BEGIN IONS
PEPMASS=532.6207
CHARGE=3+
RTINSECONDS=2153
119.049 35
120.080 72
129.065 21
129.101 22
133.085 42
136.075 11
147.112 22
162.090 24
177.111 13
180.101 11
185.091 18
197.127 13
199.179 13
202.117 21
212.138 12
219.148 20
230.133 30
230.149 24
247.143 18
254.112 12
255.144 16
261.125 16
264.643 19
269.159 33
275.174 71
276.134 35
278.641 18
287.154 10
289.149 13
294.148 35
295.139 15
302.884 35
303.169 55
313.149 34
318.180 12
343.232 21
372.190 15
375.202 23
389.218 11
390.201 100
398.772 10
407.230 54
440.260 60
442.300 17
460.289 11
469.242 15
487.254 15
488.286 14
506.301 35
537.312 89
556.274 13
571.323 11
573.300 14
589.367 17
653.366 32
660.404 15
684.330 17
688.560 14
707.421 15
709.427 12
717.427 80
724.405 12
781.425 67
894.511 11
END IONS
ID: [Delta:H(2)C(2)]-LYSPSQIGAFVLM[Oxidation]K
Est. probability: 90%
PTMs: an acetaldehyde adduct on the N-terminus and oxidation on M13
Theoretical neutral mass: 1594.8429 Da
Precursor mass error: -1.6 ppm
Bonds covered: 11 of 13
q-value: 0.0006
Taxon: Mus musculus
Precursor neutral mass: 1594.840 Da
Stretches of unproven order: L1-Y2, S5-Q6
What each peak is: 390.201 b3+; 717.427 y7-CH4SO+; 120.080 Imm-F; 275.174 a2+; 781.425 y7+; 303.169 b2+; 407.230 y3+; 276.134 int. GAF; 294.148 y2+; 506.301 y4+; 313.149 int. PSQ; 653.366 y5+; 230.149 y2-CH4SO+; 375.202 int. GAFV; 129.101 y1-H2O+; 147.112 y1+; 343.232 y3-CH4SO+; 589.367 y5-CH4SO+; 442.300 y4-CH4SO+; 684.330 b6-H2O+; 487.254 b4+; 372.190 b3-H2O+; 469.242 b4-H2O+; 660.404 y6-CH4SO+; 295.139 int. PSQ-H2O; 488.286 y4-H2O+; 556.274 b5-H2O+; 318.180 int. AFV; 724.405 y6+; 136.075 Imm-Y; 389.218 y3-H2O+; 894.511 y8+

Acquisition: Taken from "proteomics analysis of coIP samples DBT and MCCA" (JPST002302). The specimen is from Mus musculus. Conditions of this sample: genotype: wild type; treatment: anti-DBT antibody pull-down. Proteins were subjected to digestion with trypsin. Spectra from Q Exactive, fragmentation method HCD.